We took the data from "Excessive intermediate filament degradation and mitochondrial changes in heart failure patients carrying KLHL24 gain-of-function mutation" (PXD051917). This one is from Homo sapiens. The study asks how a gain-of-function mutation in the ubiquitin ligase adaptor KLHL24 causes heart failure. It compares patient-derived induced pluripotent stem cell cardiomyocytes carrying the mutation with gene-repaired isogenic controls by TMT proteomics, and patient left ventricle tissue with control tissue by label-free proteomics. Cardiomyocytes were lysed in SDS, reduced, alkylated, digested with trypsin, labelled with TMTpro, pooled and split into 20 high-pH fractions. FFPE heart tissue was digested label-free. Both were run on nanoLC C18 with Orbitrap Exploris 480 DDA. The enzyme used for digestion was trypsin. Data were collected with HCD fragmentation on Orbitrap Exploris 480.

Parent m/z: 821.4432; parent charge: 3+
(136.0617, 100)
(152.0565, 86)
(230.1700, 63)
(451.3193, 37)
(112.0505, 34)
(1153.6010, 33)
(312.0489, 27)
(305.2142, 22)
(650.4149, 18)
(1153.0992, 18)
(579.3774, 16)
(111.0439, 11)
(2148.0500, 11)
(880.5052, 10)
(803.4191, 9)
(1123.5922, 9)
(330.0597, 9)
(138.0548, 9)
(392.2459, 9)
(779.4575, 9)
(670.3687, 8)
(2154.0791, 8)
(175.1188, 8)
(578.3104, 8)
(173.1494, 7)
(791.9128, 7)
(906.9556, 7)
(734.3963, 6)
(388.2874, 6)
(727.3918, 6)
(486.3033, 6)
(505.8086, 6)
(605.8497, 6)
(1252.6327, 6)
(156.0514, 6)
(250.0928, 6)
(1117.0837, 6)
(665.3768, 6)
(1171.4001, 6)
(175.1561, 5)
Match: [+304.2071]-GSEK[+304.2071]AEEGGETEAQK[+304.2071] 98%
Molecular formula: C85[13C]21H175N21[15N]6O38 | Theoretical neutral mass: 2461.3118 Da | Bonds covered: 10 of 14 | Taxon: Homo sapiens | Observed mass: 2461.308 Da | Stretches of unproven order: G1-E3, A5-E6
Interpreted peaks: 305.2142 (cleaved tag); 451.3193 (y1); 505.8086 (b4^2); 578.3104 (b3); 579.3774 (y2); 605.8497 (b6^2); 650.4149 (y3); 670.3687 (b7^2); 727.3918 (b9^2); 779.4575 (y4); 791.9128 (b10^2); 880.5052 (y5); 906.9556 (b12^2); 1123.5922 (y8); 1252.6327 (y9)